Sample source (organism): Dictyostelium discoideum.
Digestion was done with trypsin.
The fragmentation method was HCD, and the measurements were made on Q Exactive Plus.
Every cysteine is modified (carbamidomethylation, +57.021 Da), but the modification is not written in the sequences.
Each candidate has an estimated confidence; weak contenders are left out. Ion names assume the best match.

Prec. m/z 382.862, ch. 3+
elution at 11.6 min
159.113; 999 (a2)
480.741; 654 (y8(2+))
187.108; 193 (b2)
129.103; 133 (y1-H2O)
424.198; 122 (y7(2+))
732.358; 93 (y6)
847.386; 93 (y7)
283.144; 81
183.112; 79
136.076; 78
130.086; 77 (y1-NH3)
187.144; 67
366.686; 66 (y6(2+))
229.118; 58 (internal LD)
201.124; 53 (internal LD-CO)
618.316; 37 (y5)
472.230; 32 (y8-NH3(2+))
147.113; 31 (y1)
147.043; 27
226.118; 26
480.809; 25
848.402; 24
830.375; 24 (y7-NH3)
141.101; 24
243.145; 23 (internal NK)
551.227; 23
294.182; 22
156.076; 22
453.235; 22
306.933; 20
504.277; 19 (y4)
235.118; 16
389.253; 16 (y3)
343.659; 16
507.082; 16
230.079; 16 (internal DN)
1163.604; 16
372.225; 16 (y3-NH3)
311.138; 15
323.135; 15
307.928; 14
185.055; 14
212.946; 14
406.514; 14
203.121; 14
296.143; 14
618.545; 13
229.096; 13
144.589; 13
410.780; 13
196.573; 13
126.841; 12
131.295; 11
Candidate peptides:
* SVLDNNDNKK, probability 99%
Elemental formula: C46H79N15O19 | Calculated mass: 1145.5677 Da | Matched intensity: 77% | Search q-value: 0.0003 | Protein: B box-type domain-containing protein (DDB_G0283255, Q54RD1) | Stretches of unproven order: S1-V2, N8-K9